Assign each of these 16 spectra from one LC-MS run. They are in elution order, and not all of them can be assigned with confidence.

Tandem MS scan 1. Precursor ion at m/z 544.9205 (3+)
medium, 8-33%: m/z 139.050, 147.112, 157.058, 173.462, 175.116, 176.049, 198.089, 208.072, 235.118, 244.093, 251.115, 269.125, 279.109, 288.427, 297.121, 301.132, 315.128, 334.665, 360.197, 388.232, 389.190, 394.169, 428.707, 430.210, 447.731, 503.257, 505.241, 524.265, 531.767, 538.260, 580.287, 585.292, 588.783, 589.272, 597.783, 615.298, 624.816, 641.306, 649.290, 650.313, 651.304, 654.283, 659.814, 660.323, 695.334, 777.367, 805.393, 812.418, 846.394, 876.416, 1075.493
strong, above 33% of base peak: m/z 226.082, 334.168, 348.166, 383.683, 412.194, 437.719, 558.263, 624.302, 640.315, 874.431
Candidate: [+42.0106]-GGSAAATSNPHHDNVR (90%)
PTMs: acetylation on the N-terminus
Theoretical neutral mass: 1631.7400 Da
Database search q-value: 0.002
What each peak is:
* 139.050 = b2-H2O
* 157.058 = b2
* 175.116 = y1
* 226.082 = b3-H2O
* 235.118 = internal PH
* 244.093 = b3
* 297.121 = b4-H2O
* 315.128 = b4
* 388.232 = y3
* 389.190 = y6++
* 428.707 = y7-H2O++
* 437.719 = y7++
* 503.257 = y4
* 538.260 = y9++
* 588.783 = y10++
* 615.298 = y11-H2O++
* 624.302 = y11++
* 640.315 = y5
* 651.304 = y12-NH3++
* 659.814 = y12++
* 695.334 = y13++
* 777.367 = y6
* 874.431 = y7
* 1075.493 = y9

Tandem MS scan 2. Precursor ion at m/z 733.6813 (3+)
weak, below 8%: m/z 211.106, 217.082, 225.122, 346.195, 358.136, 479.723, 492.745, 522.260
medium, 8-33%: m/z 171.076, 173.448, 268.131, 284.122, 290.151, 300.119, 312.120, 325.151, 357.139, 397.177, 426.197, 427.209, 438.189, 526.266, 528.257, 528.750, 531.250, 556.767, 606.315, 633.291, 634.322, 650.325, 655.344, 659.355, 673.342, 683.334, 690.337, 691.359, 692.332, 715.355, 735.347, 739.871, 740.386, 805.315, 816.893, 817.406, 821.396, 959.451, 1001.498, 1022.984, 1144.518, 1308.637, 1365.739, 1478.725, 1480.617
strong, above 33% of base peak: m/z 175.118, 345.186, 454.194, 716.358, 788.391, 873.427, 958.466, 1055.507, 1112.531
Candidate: GPP[+15.9949]GEP[+15.9949]GPP[+15.9949]GPVGPP[+15.9949]GEKGEP[+15.9949]GR (65%); GP[+15.9949]PGEP[+15.9949]GPP[+15.9949]GPVGPP[+15.9949]GEKGEP[+15.9949]GR (5%); something else (30%)
What each peak is (best match):
* 171.076 = internal P[+15.9949]G
* 175.118 = y1
* 211.106 = internal PP[+15.9949]
* 268.131 = b3
* 300.119 = internal P[+15.9949]GE
* 325.151 = b4
* 345.186 = y3
* 357.139 = internal GEP[+15.9949]G
* 426.197 = a5
* 454.194 = b5
* 528.257 = y10++
* 531.250 = y5
* 556.767 = y11++
* 606.315 = y12++
* 659.355 = y6
* 683.334 = y14++
* 739.871 = y15++
* 788.391 = y7
* 816.893 = y17++
* 873.427 = y18++
* 958.466 = y9
* 1022.984 = y21++
* 1055.507 = y10
* 1112.531 = y11
* 1144.518 = b13
* 1308.637 = y13
* 1478.725 = y15

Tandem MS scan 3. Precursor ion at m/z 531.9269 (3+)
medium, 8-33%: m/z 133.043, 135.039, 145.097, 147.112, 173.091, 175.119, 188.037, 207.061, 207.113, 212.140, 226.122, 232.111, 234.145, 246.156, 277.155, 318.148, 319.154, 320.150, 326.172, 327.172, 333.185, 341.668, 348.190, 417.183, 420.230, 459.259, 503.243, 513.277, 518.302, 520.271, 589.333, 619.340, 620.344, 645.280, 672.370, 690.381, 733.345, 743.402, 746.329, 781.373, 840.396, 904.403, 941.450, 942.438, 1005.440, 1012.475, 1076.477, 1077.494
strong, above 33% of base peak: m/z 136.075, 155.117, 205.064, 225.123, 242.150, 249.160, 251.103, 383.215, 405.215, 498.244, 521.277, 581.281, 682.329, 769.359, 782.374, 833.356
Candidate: [+26.0157]-SKYLATASTM[+15.9949]DHAR (85%); something else (15%)
PTMs: an acetaldehyde adduct on the N-terminus and oxidation on M10
Theoretical neutral mass: 1592.7617 Da
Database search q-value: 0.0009
What each peak is:
* 136.075 = imm(Y)
* 175.119 = y1
* 225.123 = b2-NH3
* 242.150 = b2
* 246.156 = y2
* 348.190 = internal YLA
* 383.215 = y3
* 405.215 = b3
* 417.183 = y7++
* 498.244 = y4
* 518.302 = b4
* 581.281 = y5-CH4SO
* 589.333 = b5
* 645.280 = y5
* 672.370 = b6-H2O
* 682.329 = y6-CH4SO
* 690.381 = b6
* 743.402 = b7-H2O
* 746.329 = y6
* 769.359 = y7-CH4SO
* 833.356 = y7
* 840.396 = y8-CH4SO
* 904.403 = y8
* 941.450 = y9-CH4SO
* 1005.440 = y9
* 1012.475 = y10-CH4SO
* 1076.477 = y10

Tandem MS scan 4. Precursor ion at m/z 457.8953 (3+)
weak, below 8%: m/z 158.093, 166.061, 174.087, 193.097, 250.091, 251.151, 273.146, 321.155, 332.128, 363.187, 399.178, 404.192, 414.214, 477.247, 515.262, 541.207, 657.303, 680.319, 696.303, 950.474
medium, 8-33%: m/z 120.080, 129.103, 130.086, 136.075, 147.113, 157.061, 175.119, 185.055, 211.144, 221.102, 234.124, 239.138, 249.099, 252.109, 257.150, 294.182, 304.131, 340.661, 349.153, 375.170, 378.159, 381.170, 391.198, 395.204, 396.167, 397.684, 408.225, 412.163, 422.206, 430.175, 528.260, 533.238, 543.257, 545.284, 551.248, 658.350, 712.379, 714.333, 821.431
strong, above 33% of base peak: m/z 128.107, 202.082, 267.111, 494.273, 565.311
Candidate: [+42.0106]-LEHEYIHNFK (80%); something else (20%)
What each peak is:
* 120.080 = imm(F)
* 128.107 = a1
* 129.103 = y1-H2O
* 130.086 = y1-NH3
* 136.075 = imm(Y)
* 147.113 = y1
* 257.150 = a2
* 273.146 = y4++
* 294.182 = y2
* 391.198 = y3-NH3
* 399.178 = internal HNF
* 404.192 = b3-H2O
* 408.225 = y3
* 412.163 = internal HEY-H2O
* 414.214 = internal YIH
* 422.206 = b3
* 430.175 = internal HEY
* 528.260 = y4-NH3
* 533.238 = b4-H2O
* 543.257 = internal HEYI
* 545.284 = y4
* 551.248 = b4
* 696.303 = b5-H2O
* 821.431 = y6
* 950.474 = y7

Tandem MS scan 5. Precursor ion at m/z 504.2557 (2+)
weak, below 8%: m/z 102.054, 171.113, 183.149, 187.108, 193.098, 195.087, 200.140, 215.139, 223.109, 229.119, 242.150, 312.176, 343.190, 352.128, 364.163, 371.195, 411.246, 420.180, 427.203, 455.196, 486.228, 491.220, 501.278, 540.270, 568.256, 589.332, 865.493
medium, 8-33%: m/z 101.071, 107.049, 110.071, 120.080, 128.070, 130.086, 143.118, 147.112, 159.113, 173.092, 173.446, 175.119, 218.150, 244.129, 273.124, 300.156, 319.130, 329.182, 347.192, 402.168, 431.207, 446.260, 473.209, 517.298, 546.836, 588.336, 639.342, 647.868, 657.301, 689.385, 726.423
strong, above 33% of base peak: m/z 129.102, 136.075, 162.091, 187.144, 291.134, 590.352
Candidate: [+26.0157]-EYTAAVEAK (90%)
PTMs: an acetaldehyde adduct on the N-terminus
Theoretical neutral mass: 1006.4971 Da
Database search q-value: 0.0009
What each peak is:
* 102.054 = imm(E)
* 128.070 = a1
* 129.102 = y1-H2O
* 130.086 = y1-NH3
* 136.075 = imm(Y)
* 147.112 = y1
* 200.140 = y2-H2O
* 218.150 = y2
* 242.150 = internal AAV
* 244.129 = internal TAA
* 291.134 = a2
* 300.156 = internal AVE
* 319.130 = b2
* 329.182 = y3-H2O
* 347.192 = y3
* 371.195 = internal AAVE
* 402.168 = b3-H2O
* 420.180 = b3
* 446.260 = y4
* 473.209 = b4-H2O
* 491.220 = b4
* 517.298 = y5
* 588.336 = y6
* 689.385 = y7

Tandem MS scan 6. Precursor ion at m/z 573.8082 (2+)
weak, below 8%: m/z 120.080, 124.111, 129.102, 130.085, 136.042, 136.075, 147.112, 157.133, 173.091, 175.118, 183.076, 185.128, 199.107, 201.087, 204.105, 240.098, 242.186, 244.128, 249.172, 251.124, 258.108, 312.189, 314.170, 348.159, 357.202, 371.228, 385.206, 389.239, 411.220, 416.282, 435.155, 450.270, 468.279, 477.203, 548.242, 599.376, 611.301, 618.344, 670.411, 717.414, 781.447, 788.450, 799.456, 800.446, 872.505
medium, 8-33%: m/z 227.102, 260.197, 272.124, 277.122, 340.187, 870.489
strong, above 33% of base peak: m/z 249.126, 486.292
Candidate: M[+31.9898]IAEAIPELK (85%); something else (15%)
PTMs: dioxidation on M1
Theoretical neutral mass: 1145.6002 Da
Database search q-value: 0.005
What each peak is:
* 129.102 = y1-H2O
* 130.085 = y1-NH3
* 136.042 = a1
* 147.112 = y1
* 157.133 = internal IA-CO
* 173.091 = internal AE-CO
* 183.076 = internal AE-H2O
* 185.128 = internal IA
* 199.107 = internal PE-CO
* 201.087 = internal AE
* 227.102 = internal PE
* 242.186 = y2-H2O
* 249.126 = a2
* 260.197 = y2
* 272.124 = internal AEA
* 277.122 = b2
* 314.170 = internal IAE
* 340.187 = internal IPE
* 348.159 = b3
* 371.228 = y3-H2O
* 385.206 = internal IAEA
* 389.239 = y3
* 468.279 = y4-H2O
* 477.203 = b4
* 486.292 = y4
* 548.242 = b5
* 599.376 = y5
* 670.411 = y6
* 781.447 = y7-H2O
* 799.456 = y7
* 870.489 = y8

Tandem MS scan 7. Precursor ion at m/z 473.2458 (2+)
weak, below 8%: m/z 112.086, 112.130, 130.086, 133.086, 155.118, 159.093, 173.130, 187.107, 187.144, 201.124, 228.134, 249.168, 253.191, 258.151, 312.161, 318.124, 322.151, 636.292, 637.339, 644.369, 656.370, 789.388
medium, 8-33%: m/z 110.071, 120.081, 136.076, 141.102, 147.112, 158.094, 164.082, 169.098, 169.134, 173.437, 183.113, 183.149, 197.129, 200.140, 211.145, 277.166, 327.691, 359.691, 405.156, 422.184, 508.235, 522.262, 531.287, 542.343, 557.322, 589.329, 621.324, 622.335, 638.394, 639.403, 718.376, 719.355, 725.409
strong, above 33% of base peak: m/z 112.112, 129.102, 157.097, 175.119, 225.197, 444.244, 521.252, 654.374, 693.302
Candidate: [+26.0157]-LLGDVSC[+57.0215]R (85%); something else (15%)
PTMs: an acetaldehyde adduct on the N-terminus and carbamidomethylation on C7
Theoretical neutral mass: 944.4750 Da
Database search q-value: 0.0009
What each peak is:
* 112.086 = imm(R-NH3)
* 112.112 = a1
* 158.094 = y1-NH3
* 175.119 = y1
* 225.197 = a2
* 253.191 = b2
* 318.124 = y2-NH3
* 405.156 = y3-NH3
* 422.184 = y3
* 521.252 = y4
* 693.302 = y6

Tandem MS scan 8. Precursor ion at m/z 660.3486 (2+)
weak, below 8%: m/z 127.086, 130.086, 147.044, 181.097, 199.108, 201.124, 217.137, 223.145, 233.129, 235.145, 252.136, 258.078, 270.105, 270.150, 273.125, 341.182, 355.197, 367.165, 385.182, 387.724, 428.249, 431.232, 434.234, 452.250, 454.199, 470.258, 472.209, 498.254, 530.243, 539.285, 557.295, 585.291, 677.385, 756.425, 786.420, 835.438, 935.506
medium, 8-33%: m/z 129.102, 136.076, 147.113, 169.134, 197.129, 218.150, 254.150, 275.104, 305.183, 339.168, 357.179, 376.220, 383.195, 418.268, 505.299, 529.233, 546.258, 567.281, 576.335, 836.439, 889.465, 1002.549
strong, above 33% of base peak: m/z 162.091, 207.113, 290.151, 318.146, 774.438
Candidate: [+26.0157]-YQLDPTASISAK (85%); something else (15%)
PTMs: an acetaldehyde adduct on the N-terminus
Theoretical neutral mass: 1318.6769 Da
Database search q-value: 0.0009
What each peak is:
* 129.102 = y1-H2O
* 130.086 = y1-NH3
* 136.076 = imm(Y)
* 147.113 = y1
* 162.091 = a1
* 181.097 = internal PT-H2O
* 199.108 = internal PT
* 201.124 = y2-NH3
* 218.150 = y2
* 290.151 = a2
* 305.183 = y3
* 318.146 = b2
* 357.179 = internal QLD
* 387.724 = y8++
* 418.268 = y4
* 431.232 = b3
* 505.299 = y5
* 529.233 = b4-NH3
* 546.258 = b4
* 557.295 = y11-NH3++
* 576.335 = y6
* 677.385 = y7
* 756.425 = y8-H2O
* 774.438 = y8
* 889.465 = y9
* 1002.549 = y10

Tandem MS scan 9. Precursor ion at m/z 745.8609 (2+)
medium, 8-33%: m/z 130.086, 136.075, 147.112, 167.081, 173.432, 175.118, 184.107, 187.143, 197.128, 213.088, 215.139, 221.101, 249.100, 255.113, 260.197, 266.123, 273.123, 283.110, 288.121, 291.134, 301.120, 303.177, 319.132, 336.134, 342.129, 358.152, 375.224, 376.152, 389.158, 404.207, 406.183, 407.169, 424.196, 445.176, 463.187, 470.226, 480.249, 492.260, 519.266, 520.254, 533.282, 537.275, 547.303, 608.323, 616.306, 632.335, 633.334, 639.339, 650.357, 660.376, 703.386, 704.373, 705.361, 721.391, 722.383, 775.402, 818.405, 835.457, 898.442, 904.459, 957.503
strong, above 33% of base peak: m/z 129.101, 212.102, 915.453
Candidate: [+42.0106]-EFGSLPTTPSEQR (85%); something else (15%)
PTMs: acetylation on the N-terminus
Theoretical neutral mass: 1489.7049 Da
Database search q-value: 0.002
What each peak is:
* 175.118 = y1
* 291.134 = a2
* 301.120 = b2-H2O
* 303.177 = y2
* 319.132 = b2
* 376.152 = b3
* 445.176 = b4-H2O
* 463.187 = b4
* 616.306 = y5
* 818.405 = y7
* 898.442 = y8-NH3
* 915.453 = y8

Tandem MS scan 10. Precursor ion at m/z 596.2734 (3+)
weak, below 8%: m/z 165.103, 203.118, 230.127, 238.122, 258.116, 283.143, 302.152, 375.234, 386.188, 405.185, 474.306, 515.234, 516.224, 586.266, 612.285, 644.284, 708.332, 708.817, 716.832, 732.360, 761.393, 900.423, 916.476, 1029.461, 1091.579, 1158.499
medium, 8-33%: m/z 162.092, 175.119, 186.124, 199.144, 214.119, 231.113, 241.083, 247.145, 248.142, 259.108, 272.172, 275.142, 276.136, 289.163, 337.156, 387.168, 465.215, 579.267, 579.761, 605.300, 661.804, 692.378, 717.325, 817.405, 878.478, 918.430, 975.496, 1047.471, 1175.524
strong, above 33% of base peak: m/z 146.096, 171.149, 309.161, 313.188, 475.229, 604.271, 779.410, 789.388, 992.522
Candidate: [+26.0157]-YFQFQEEGKEGENR (85%); something else (15%)
PTMs: an acetaldehyde adduct on the N-terminus
Theoretical neutral mass: 1785.7958 Da
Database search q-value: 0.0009
What each peak is:
* 162.092 = a1
* 175.119 = y1
* 186.124 = internal GK
* 248.142 = internal FQ-CO
* 276.136 = internal FQ
* 289.163 = y2
* 309.161 = a2
* 337.156 = b2
* 386.188 = y7-H2O++
* 465.215 = b3
* 475.229 = y4
* 515.234 = y9-H2O++
* 579.267 = y10-H2O++
* 579.761 = y10-NH3++
* 586.266 = y5-H2O
* 604.271 = y5
* 612.285 = b4
* 661.804 = y11++
* 716.832 = y12-H2O++
* 717.325 = y12-NH3++
* 732.360 = y6
* 789.388 = y7
* 900.423 = y8-H2O
* 918.430 = y8
* 1029.461 = y9-H2O
* 1047.471 = y9
* 1158.499 = y10-NH3
* 1175.524 = y10

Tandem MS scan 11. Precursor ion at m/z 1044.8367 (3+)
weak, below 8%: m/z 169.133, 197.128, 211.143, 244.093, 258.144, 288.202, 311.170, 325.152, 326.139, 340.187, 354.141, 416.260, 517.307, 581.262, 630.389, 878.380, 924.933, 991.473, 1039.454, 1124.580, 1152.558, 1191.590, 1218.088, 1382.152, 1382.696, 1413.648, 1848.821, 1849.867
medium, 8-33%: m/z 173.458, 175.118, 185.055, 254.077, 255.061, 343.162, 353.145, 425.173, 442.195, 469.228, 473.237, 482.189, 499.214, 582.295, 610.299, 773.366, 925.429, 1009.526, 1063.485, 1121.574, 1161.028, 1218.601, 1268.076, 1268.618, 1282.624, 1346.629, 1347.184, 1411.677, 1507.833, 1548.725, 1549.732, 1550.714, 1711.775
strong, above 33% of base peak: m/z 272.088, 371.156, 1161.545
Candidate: [+42.0106]-DNVAGVTLPVFEHYHEGTDSYELTGLAR (85%); something else (15%)
PTMs: acetylation on the N-terminus
Theoretical neutral mass: 3131.4836 Da
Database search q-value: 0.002
What each peak is:
* 169.133 = internal PV-CO
* 175.118 = y1
* 197.128 = internal PV
* 211.143 = internal LP
* 244.093 = a2
* 254.077 = b2-H2O
* 255.061 = b2-NH3
* 258.144 = internal GVT
* 272.088 = b2
* 343.162 = a3
* 353.145 = b3-H2O
* 371.156 = b3
* 416.260 = y4
* 425.173 = b4-NH3
* 442.195 = b4
* 473.237 = internal PVFE
* 482.189 = b5-NH3
* 499.214 = b5
* 517.307 = y5
* 581.262 = b6-NH3
* 610.299 = internal PVFEH
* 630.389 = y6
* 924.933 = y16++
* 925.429 = y16++ iso1
* 1009.526 = y9
* 1161.028 = y20++
* 1282.624 = y12
* 1411.677 = y13
* 1548.725 = y14
* 1549.732 = y14 iso1
* 1711.775 = y15
* 1848.821 = y16

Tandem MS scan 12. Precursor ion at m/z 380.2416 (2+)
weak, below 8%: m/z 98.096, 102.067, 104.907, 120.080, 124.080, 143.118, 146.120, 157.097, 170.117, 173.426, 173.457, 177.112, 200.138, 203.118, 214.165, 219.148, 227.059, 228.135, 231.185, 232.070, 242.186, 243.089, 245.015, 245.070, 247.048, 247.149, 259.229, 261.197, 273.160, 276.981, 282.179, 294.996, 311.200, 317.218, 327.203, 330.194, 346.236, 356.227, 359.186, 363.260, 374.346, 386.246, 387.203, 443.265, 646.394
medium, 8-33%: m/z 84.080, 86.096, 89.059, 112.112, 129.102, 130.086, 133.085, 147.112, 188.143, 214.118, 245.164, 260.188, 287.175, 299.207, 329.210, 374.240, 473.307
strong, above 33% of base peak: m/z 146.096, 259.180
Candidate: [+26.0157]-LFVGGIK (45%); [+26.0157]-LFVGGLK (45%); something else (10%)
What each peak is (best match):
* 84.080 = imm(K-NH3)
* 86.096 = imm(L/I)
* 112.112 = a1
* 120.080 = imm(F)
* 129.102 = y1-H2O
* 130.086 = y1-NH3
* 147.112 = y1
* 157.097 = internal VG
* 214.118 = internal VGG
* 228.135 = internal GGI
* 242.186 = y2-H2O
* 259.180 = a2
* 287.175 = b2
* 299.207 = y3-H2O
* 317.218 = y3
* 327.203 = internal VGGI
* 356.227 = y4-H2O
* 374.240 = y4
* 386.246 = b3
* 443.265 = b4
* 473.307 = y5

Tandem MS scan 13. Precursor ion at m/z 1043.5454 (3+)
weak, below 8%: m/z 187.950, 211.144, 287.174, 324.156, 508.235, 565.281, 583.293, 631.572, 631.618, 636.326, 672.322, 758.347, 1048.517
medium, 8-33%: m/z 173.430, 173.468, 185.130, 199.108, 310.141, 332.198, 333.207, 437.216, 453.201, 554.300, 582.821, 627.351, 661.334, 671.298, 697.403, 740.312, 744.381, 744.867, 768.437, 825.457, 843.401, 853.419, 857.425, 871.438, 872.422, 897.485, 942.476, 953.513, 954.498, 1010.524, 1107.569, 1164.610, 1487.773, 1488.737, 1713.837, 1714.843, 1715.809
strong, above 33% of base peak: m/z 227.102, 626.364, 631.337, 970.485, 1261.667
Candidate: LAFLPPDPTYSLVPEPEPGPGGAGAAPSGPLR as its M+1 isotope (90%)
PTMs: none
Theoretical neutral mass: 3126.6026 Da
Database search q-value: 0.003
What each peak is:
* 185.130 = b2
* 199.108 = internal PT
* 211.144 = internal LP
* 227.102 = internal PE
* 310.141 = internal PPD
* 324.156 = internal PEP
* 332.198 = b3
* 437.216 = internal PGPGGA
* 453.201 = internal PEPE
* 554.300 = y13++
* 582.821 = y14++
* 626.364 = y6
* 631.337 = y15++
* 697.403 = y7
* 744.381 = y17++
* 768.437 = y8
* 825.457 = y9
* 857.425 = y19++
* 953.513 = y11
* 954.498 = y21-H2O++
* 1010.524 = y12
* 1107.569 = y13
* 1164.610 = y14
* 1261.667 = y15
* 1487.773 = y17
* 1713.837 = y19
* 1714.843 = y19 iso1

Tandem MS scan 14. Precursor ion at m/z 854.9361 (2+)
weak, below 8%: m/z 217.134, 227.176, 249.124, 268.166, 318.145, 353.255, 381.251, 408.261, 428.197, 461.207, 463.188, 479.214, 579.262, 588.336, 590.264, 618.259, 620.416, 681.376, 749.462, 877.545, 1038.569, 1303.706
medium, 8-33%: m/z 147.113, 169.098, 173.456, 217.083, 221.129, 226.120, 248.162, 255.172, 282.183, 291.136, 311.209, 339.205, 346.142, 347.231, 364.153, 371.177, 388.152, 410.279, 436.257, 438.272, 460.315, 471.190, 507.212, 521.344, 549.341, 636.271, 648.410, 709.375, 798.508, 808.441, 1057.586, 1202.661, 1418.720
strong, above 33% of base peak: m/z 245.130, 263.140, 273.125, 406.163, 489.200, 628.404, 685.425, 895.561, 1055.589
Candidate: [+42.0106]-TFDTFC[+57.0215]PLGPALVTK (90%)
PTMs: acetylation on the N-terminus and carbamidomethylation on C6
Theoretical neutral mass: 1707.8542 Da
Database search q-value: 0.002
What each peak is:
* 147.113 = y1
* 169.098 = internal PA
* 217.083 = internal DT
* 221.129 = internal TF-CO
* 226.120 = internal GPA
* 248.162 = y2
* 249.124 = internal TF
* 263.140 = a2
* 268.166 = internal PLG
* 273.125 = b2-H2O
* 282.183 = internal PAL
* 291.136 = b2
* 339.205 = internal LGPA
* 346.142 = internal FDT-H2O
* 347.231 = y3
* 364.153 = internal FDT
* 371.177 = internal C[+57.0215]PL
* 381.251 = internal PALV
* 388.152 = b3-H2O
* 406.163 = b3
* 428.197 = internal C[+57.0215]PLG
* 436.257 = internal PLGPA
* 460.315 = y4
* 479.214 = a4
* 489.200 = b4-H2O
* 507.212 = b4
* 549.341 = internal PLGPAL
* 628.404 = y6
* 636.271 = b5-H2O
* 685.425 = y7
* 798.508 = y8
* 877.545 = y9-H2O
* 895.561 = y9
* 1038.569 = y10-NH3
* 1055.589 = y10
* 1202.661 = y11
* 1303.706 = y12
* 1418.720 = y13

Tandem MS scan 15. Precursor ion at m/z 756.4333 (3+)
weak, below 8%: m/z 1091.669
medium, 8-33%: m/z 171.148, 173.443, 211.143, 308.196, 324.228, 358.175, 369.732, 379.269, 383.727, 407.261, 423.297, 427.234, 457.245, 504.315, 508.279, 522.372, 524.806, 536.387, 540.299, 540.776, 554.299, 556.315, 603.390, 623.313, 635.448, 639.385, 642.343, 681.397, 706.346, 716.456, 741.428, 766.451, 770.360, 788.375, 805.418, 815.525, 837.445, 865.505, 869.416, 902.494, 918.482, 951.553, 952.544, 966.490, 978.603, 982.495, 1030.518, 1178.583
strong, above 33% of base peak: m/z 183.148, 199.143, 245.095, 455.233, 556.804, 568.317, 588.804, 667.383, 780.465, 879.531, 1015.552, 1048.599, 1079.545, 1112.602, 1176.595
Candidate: VVLPM[+15.9949]PILVLPPIVMSM[+31.9898]LEK (20%); VVLPM[+15.9949]PILVLPPIVM[+31.9898]SMLEK (15%); something else (65%)
What each peak is (best match):
* 171.148 = a2
* 199.143 = b2
* 308.196 = internal LPP
* 324.228 = internal PIL
* 407.261 = internal VLPP
* 423.297 = internal PILV
* 455.233 = internal LPM[+15.9949]P
* 457.245 = internal VLPM[+15.9949]
* 556.315 = b5
* 568.317 = internal PM[+15.9949]PIL
* 588.804 = y10++
* 667.383 = internal PM[+15.9949]PILV
* 766.451 = b7
* 869.416 = y7
* 879.531 = b8
* 978.603 = b9
* 982.495 = y8
* 1079.545 = y9
* 1176.595 = y10

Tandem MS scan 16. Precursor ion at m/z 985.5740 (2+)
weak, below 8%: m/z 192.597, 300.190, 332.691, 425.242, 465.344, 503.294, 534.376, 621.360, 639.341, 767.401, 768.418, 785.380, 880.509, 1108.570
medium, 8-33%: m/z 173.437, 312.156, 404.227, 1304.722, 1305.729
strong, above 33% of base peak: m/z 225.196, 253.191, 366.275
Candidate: [+26.0157]-LLIVSNPVDILTYVAWK (90%)
PTMs: an acetaldehyde adduct on the N-terminus
Theoretical neutral mass: 1969.1288 Da
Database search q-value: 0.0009
What each peak is:
* 225.196 = a2
* 253.191 = b2
* 300.190 = internal IVS
* 312.156 = internal PVD
* 366.275 = b3
* 404.227 = y3
* 425.242 = internal PVDI
* 465.344 = b4
* 503.294 = y4
* 767.401 = y6
* 1304.722 = y11
* 1305.729 = y11 iso1

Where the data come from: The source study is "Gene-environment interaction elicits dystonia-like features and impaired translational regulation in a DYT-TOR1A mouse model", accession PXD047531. The sample was obtained from Mus musculus. The study tests whether a peripheral nerve crush injury triggers dystonia-like movement in mice carrying the DYT-TOR1A knock-in mutation, compared with wild-type mice. Cortex, striatum and cerebellum from injured and naive animals were profiled by proteomics as part of a multi-omic analysis. Proteins were cut into peptides with trypsin. Acquisition: HCD on Orbitrap Fusion.